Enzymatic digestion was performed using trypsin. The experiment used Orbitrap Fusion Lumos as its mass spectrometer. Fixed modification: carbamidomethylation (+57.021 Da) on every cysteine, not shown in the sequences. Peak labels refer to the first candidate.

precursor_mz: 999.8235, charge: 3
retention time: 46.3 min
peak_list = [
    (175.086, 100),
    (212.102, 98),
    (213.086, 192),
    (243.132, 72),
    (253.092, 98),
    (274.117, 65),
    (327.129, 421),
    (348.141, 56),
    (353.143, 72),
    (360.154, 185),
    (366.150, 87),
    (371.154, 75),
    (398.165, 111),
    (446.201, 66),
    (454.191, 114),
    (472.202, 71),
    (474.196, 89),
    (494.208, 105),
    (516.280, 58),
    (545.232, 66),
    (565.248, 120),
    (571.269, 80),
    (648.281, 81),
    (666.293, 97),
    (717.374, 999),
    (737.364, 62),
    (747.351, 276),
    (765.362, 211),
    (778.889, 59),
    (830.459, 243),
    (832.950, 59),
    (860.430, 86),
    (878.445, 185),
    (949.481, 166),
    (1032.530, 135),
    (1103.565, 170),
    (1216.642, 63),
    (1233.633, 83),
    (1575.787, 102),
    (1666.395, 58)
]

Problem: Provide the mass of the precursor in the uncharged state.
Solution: The neutral mass is 2996.449 Da, from (m/z − 1.00728) × 3.

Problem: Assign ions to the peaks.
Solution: 212.102 [internal PN] | 213.086 [internal PD] | 274.117 [b5-H2O++] | 327.129 [internal PND] | 348.141 [b3-H2O] | 360.154 [internal DFP] | 366.150 [b3] | 371.154 [internal PGSE] | 398.165 [internal APND] | 472.202 [internal PGSET] | 474.196 [internal PNDF] | 494.208 [b4] | 565.248 [b5] | 571.269 [internal PGSETV] | 648.281 [b6-H2O] | 666.293 [b6] | 717.374 [y7] | 737.364 [a7] | 747.351 [b7-H2O] | 765.362 [b7] | 830.459 [y8] | 860.430 [b8-H2O] | 878.445 [b8] | 949.481 [b9] | 1032.530 [y9] | 1103.565 [y10] | 1216.642 [y11] | 1575.787 [y14]

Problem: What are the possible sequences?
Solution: NNHQATVIAPNDFPDFLAW(ox)LPGSETVK (prob. 0.90)

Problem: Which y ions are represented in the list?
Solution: y7, y8, y9, y10, y11 and y14.

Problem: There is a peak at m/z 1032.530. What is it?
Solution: The peak at m/z 1032.530 belongs to y9, i.e. the last 9 residues (WLPGSETVK), charge 1+.